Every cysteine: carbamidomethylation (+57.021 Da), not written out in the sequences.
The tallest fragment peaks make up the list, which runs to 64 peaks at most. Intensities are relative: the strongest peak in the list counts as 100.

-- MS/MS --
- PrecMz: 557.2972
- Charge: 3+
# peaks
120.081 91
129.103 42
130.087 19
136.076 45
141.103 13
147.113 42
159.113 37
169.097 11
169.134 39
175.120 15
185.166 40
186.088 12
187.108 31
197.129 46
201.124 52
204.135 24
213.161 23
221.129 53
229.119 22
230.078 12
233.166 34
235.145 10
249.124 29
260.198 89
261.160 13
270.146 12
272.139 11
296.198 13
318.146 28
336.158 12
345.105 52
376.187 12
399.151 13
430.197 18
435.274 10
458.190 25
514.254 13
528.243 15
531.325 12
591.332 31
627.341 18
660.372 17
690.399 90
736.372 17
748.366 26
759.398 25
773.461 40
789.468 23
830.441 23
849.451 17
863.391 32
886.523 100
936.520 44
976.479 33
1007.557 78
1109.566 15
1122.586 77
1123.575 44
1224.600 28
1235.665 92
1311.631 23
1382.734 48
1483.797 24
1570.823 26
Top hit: VSTFLDAYIERDLK (low, 50%); else VSTFLDAYIERDIK (low, 50%)
Neutral mass: 1668.870 Da
Assignments (first sequence):
* 120.081 = imm. F
* 129.103 = y1-H2O
* 130.087 = y1-NH3
* 136.076 = imm. Y
* 147.113 = y1
* 159.113 = a2
* 169.097 = b2-H2O
* 187.108 = b2
* 201.124 = int LD-CO
* 221.129 = int TF-CO
* 229.119 = int LD
* 233.166 = int FL-CO
* 249.124 = int TF
* 260.198 = y2
* 261.160 = int FL
* 270.146 = b3-H2O
* 272.139 = int RD
* 318.146 = int STF-H2O
* 336.158 = int STF
* 376.187 = int FLD
* 531.325 = y4
* 660.372 = y5
* 773.461 = y6
* 936.520 = y7
* 1007.557 = y8
* 1122.586 = y9
* 1235.665 = y10
* 1382.734 = y11
* 1483.797 = y12
* 1570.823 = y13

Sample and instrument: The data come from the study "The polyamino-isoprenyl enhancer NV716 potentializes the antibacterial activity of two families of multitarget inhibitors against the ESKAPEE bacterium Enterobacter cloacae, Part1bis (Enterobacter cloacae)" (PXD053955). Sample species: Enterobacter cloacae. Protein digestion was performed with trypsin. The measurements were made on Q Exactive Plus. Processing: isotope clusters collapsed and converted to charge 1; other peaks left as measured.